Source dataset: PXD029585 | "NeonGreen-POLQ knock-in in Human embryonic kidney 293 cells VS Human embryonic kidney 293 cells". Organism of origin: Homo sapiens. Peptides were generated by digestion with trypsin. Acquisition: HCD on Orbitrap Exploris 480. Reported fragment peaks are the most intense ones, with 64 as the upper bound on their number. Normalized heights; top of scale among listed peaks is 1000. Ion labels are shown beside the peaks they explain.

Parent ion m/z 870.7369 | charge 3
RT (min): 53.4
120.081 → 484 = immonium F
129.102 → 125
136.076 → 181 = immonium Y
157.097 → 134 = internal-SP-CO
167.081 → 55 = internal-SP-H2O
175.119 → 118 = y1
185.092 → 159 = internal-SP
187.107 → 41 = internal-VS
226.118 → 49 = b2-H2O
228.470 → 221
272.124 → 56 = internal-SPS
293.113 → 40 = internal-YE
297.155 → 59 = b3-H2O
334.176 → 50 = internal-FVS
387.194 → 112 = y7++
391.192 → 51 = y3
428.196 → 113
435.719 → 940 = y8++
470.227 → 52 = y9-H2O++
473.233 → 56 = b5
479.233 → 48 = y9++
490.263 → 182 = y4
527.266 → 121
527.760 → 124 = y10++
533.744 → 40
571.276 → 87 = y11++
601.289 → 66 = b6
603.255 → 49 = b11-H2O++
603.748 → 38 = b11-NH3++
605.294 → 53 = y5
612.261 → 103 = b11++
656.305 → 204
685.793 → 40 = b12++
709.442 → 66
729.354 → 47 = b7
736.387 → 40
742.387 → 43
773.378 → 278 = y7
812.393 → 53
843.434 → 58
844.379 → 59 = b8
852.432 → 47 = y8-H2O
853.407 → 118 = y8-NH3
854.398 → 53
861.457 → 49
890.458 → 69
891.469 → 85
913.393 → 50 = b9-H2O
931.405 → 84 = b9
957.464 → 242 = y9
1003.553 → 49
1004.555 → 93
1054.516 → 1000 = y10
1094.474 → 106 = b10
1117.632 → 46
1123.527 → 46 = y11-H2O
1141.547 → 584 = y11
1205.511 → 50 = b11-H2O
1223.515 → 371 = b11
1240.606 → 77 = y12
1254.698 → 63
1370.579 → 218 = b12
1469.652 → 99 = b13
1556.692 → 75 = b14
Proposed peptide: KDASAQQDSYEFVSPSPPADVSER - secure, 99%
Modified residues: none | Monoisotopic mass: 2609.1882 Da | Error: +0.3 ppm | Organism: Homo sapiens | Measured neutral mass: 2609.189 Da | Residues the ladder does not order: K1-A5, P18-A19, S22-E23